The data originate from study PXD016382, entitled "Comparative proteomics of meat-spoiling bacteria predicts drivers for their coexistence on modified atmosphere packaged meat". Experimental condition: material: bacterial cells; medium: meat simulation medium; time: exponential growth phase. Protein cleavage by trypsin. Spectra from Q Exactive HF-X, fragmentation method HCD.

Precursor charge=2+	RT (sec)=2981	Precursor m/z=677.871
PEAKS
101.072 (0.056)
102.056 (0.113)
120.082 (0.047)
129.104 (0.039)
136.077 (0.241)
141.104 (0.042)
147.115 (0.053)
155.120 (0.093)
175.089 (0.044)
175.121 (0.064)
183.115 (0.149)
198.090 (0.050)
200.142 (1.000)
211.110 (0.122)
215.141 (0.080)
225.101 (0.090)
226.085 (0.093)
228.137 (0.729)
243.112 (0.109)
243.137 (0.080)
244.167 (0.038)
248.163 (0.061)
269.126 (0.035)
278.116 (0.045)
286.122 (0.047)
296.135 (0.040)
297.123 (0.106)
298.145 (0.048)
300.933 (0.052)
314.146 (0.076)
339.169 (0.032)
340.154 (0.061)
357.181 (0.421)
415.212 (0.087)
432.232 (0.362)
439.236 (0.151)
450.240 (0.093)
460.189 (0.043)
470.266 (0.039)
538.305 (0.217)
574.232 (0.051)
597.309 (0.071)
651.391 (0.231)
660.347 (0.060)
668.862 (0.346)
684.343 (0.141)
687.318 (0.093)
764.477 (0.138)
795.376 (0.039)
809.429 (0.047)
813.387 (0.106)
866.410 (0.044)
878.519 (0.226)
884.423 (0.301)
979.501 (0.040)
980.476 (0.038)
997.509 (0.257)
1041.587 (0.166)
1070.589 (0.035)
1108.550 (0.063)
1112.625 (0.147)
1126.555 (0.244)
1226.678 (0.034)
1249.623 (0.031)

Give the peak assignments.
y1+ +R at 175.121; y3+ +TY at 439.236; y4+ +V at 538.305; y5+ +I at 651.391; y6+ +L at 764.477; y7+ +N at 878.519; y8+ +Y at 1041.587; y9+ +A at 1112.625; y10+ +N at 1226.678; b2+ +QN at 243.112; b2-H2O+ at 225.101; b2-NH3+ at 226.085; b3-NH3+ at 297.123; b4-NH3+ at 460.189; b5-NH3+ at 574.232; b6-NH3+ at 687.318; a1+ at 101.072; precursor-H2O++ at 668.862; immonium Y at 136.077

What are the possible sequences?
QNAYNLIVTYR
Estimated confidence: high, 99%
Other contenders: none in contention

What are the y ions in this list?
y1, y3, y4, y5, y6, y7, y8, y9 and y10.

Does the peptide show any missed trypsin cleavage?
Count: 0.

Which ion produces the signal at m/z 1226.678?
The annotation at m/z 1226.678 is y10+, which stands for the last 10 residues (NAYNLIVTYR), charge 1+.